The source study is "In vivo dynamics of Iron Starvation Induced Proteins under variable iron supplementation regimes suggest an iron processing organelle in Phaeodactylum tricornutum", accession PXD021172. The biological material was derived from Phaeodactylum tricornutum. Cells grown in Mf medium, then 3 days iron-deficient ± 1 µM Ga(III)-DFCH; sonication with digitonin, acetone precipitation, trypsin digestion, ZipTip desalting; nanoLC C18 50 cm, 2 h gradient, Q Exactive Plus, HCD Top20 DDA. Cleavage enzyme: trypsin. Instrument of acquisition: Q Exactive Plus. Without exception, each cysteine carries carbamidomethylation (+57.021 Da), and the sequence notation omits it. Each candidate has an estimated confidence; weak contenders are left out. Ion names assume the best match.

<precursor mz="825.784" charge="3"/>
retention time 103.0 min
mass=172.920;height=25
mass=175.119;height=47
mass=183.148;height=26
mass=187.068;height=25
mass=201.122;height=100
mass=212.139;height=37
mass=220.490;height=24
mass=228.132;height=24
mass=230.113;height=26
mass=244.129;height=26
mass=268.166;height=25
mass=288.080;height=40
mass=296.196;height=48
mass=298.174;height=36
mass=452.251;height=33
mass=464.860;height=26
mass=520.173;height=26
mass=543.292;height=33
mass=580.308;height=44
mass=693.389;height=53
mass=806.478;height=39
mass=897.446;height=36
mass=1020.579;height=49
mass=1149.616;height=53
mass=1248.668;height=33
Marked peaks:
b2: 201.122
internal-VGS: 244.129
b3-H2O: 296.196
y4: 452.251
y5: 580.308
y6: 693.389
y7: 806.478
y9: 1020.579
y10: 1149.616
y11: 1248.668
Candidate sequences:
#1 VTLTVGSGEAVAAAVEDVLLQSFAK (90%)
Modifications: none
Chemical formula: C110H183N27O37
Monoisotopic mass: 2474.3268 Da
Bond coverage: 8 of 24
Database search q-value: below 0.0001
Protein: Uncharacterized protein (PTTT1_LOCUS24149, A0A8J9SWI7)
Observed mass: 2474.330 Da
Order not shown by the fragments: V1-T2, L3-A14, D17-V18, S22-K25